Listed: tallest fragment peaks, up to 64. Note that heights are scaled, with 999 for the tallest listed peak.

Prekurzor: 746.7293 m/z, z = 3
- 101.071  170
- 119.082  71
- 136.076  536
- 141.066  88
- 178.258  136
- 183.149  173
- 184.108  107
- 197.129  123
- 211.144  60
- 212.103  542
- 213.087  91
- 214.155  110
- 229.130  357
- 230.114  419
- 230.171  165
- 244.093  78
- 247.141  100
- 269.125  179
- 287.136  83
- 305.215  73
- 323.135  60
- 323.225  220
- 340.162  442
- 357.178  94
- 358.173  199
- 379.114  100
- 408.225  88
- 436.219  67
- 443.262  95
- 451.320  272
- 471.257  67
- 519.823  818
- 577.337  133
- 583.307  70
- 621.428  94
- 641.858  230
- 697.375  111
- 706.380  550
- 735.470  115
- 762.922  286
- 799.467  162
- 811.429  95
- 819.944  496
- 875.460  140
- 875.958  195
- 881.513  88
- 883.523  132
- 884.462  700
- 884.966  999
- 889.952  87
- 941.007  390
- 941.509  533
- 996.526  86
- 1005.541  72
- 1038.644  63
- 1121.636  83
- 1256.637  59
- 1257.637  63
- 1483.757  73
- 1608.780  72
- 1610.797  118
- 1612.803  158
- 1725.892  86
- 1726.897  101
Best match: AGTQIENIEEDFRNGLK(tmtpro)
Assignment confidence: 0.99
Alternative assignments: none
Monoisotopic mass: 2237.1613 Da
Precursor mass error: +2.1 ppm
Share of listed intensity explained: 68%
Cleavages seen: 12 of 16
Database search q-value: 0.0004
Order not fixed by the main ion series: A1-T3, F12-R13, G15-L16
Ions assigned: 884.966 y12(2+) M+1, 519.823 y6(2+), 884.462 y12(2+), 706.380 y9(2+), 212.103 b3-H2O, 941.509 y13(2+) M+1, 819.944 y11(2+), 340.162 b4-H2O, 230.114 b3, 941.007 y13(2+), 762.922 y10(2+), 451.320 y1, 641.858 y8(2+), 358.173 b4, 875.958 y12-NH3(2+), 269.125 internal-GTQ-H2O, 101.071 a2, 875.460 y12-H2O(2+), 577.337 y7(2+), 735.470 y4, 697.375 y9-H2O(2+), 443.262 a5, 811.429 y11-NH3(2+), 357.178 internal-IEN, 621.428 y3, 996.526 y14-NH3(2+), 287.136 internal-GTQ, 244.093 internal-EN, 305.215 cleaved tag, 471.257 b5, 1038.644 y6

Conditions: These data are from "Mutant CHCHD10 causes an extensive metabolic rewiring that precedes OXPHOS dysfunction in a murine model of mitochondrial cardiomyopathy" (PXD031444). The sample under study is from Mus musculus. Heart tissue was minced, homogenized and lysed in 9 M urea, 50 mM Tris pH 8 with phosphatase and protease inhibitors. LC-MS/MS was run on an Orbitrap Fusion Lumos. Sample conditions: material: heart. The proteins were cleaved with trypsin. The peptide ions were fragmented by HCD; the mass spectrometer was Orbitrap Fusion Lumos.